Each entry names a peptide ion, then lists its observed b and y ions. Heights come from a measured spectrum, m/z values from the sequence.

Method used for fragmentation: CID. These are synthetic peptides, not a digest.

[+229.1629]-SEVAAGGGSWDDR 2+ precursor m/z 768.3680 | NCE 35
290.15 450 y(2) / 317.20 60 b(1) / 405.17 20 y(3) / 446.24 370 b(2) / 545.31 250 b(3) / 591.25 20 y(4) / 616.35 320 b(4) / 678.28 30 y(5) / 687.39 270 b(5) / 735.31 40 y(6)
744.41 140 b(6) / 792.33 70 y(7) / 801.43 80 b(7) / 849.35 230 y(8) / 858.45 80 b(8) / 920.39 200 y(9) / 945.48 150 b(9) / 991.42 320 y(10) / 1090.49 280 y(11) / 1131.56 40 b(10)
1219.53 90 y(12) / 1246.59 999 b(11) / 1361.62 480 b(12)

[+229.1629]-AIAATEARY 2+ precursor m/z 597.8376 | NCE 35
301.21 210 b(1) / 320.16 40 y(5)²⁺ / 338.18 20 y(2) / 409.22 999 y(3) / 414.29 210 b(2) / 447.74 20 y(8)²⁺ / 485.33 250 b(3) / 507.30 260 b(8)²⁺ / 538.26 60 y(4) / 556.37 240 b(4)
639.31 140 y(5) / 657.41 210 b(5) / 710.35 110 y(6) / 781.38 270 y(7) / 786.46 959 b(6) / 857.49 140 b(7) / 894.47 220 y(8)

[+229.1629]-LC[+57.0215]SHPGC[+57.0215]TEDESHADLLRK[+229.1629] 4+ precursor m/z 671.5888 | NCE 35
315.54 20 y(6)³⁺ / 343.25 10 b(1) / 364.19 20 b(4)²⁺ / 376.28 30 y(1) / 379.78 110 y(4)²⁺ / 437.29 10 y(5)²⁺ / 441.23 40 b(6)²⁺ / 472.81 30 y(6)²⁺ / 503.28 20 b(2) / 521.24 30 b(7)²⁺
541.34 30 y(7)²⁺ / 548.29 10 y(12)³⁺ / 571.77 30 b(8)²⁺ / 580.58 10 b(13)³⁺ / 584.85 80 y(8)²⁺ / 590.32 60 b(3) / 601.64 40 y(13)³⁺ / 604.26 10 b(14)³⁺ / 620.64 40 y(14)³⁺ / 636.29 70 b(9)²⁺
642.60 130 b(15)³⁺ / 645.46 50 y(3) / 649.37 240 y(9)²⁺ / 652.99 999 y(15)³⁺ / 693.80 40 b(10)²⁺ / 698.68 20 y(16)³⁺ / 706.89 100 y(10)²⁺ / 727.38 320 b(4) / 758.54 40 y(4) / 770.03 20 b(18)³⁺
771.41 80 y(11)²⁺ / 781.03 30 y(18)³⁺ / 821.93 140 y(12)²⁺ / 824.43 20 b(5) / 870.37 20 b(13)²⁺ / 901.95 50 y(13)²⁺ / 905.89 20 b(14)²⁺ / 930.46 80 y(14)²⁺ / 944.61 10 y(6) / 963.40 60 b(15)²⁺
978.99 100 y(15)²⁺

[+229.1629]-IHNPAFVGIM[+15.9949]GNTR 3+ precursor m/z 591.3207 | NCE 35
240.66 20 b(2)²⁺ / 276.17 20 y(2) / 297.68 280 b(3)²⁺ / 343.25 40 b(1) / 346.21 330 b(4)²⁺ / 354.18 50 y(6)²⁺ / 381.73 899 b(5)²⁺ / 382.69 440 y(7)²⁺ / 390.21 30 y(3) / 432.22 110 y(8)²⁺
447.23 280 y(4) / 455.26 949 b(6)²⁺ / 480.31 130 b(2) / 504.80 559 b(7)²⁺ / 505.76 639 y(9)²⁺ / 533.31 859 b(8)²⁺ / 541.28 10 y(10)²⁺ / 594.27 100 y(5) / 646.82 30 y(12)²⁺ / 663.37 390 b(10)²⁺
691.88 60 b(11)²⁺ / 707.35 200 y(6) / 715.35 10 y(13)²⁺ / 748.90 40 b(12)²⁺ / 762.45 90 b(5) / 764.37 999 y(7) / 799.42 90 b(13)²⁺ / 863.44 330 y(8) / 909.51 100 b(6) / 1008.58 60 b(7)
1010.51 310 y(9) / 1065.60 30 b(8) / 1178.60 20 y(11)

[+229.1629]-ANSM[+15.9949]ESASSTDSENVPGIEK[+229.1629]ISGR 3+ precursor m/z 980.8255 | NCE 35
593.36 90 y(9)²⁺ / 642.90 20 y(10)²⁺ / 699.92 30 y(11)²⁺ / 778.36 20 b(5) / 807.95 100 y(13)²⁺ / 865.39 10 b(6) / 918.56 20 y(6) / 936.43 30 b(7) / 959.51 999 y(16)²⁺ / 1023.46 10 b(8)
1082.06 30 y(19)²⁺ / 1088.66 10 y(8) / 1110.49 10 b(9) / 1185.72 140 y(9) / 1255.11 20 b(20)²⁺ / 1263.61 10 y(22)²⁺ / 1326.57 60 b(11) / 1383.68 20 b(23)²⁺ / 1755.75 10 b(15)

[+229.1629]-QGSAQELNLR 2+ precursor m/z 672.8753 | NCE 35
288.20 50 y(2) / 358.23 240 b(1) / 402.25 60 y(3) / 415.25 170 b(2) / 502.28 120 b(3) / 515.33 679 y(4) / 573.32 220 b(4) / 644.37 90 y(5) / 701.38 310 b(5) / 772.43 100 y(6)
830.42 999 b(6) / 843.47 140 y(7) / 930.50 120 y(8) / 943.50 370 b(7) / 987.52 869 y(9) / 1057.55 300 b(8) / 1170.63 210 b(9)

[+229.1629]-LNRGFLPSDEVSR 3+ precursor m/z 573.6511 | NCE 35
175.12 30 y(1) / 245.63 20 y(4)²⁺ / 307.20 60 b(3)²⁺ / 335.71 10 b(4)²⁺ / 343.25 30 b(1) / 361.22 110 y(3) / 395.19 140 y(7)²⁺ / 409.25 90 b(5)²⁺ / 451.73 90 y(8)²⁺ / 457.30 20 b(2)
465.79 100 b(6)²⁺ / 490.26 330 y(4) / 514.32 20 b(7)²⁺ / 553.78 30 y(10)²⁺ / 557.83 50 b(8)²⁺ / 605.29 30 y(5) / 615.35 999 b(9)²⁺ / 679.87 250 b(10)²⁺ / 688.85 30 y(12)²⁺ / 692.32 70 y(6)
729.40 170 b(11)²⁺ / 772.92 110 b(12)²⁺ / 789.37 270 y(7) / 817.49 20 b(5) / 902.46 30 y(8) / 930.57 40 b(6) / 1106.55 30 y(10)

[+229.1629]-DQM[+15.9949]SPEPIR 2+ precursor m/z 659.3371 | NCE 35
288.20 30 y(2) / 345.20 559 b(1) / 385.26 999 y(3) / 473.26 90 b(2) / 487.24 10 y(8)²⁺ / 514.30 10 y(4) / 611.35 220 y(5) / 620.29 70 b(3) / 698.38 140 y(6) / 707.32 150 b(4)
804.38 20 b(5) / 845.42 40 y(7) / 933.42 879 b(6) / 973.48 440 y(8) / 1143.56 190 b(8)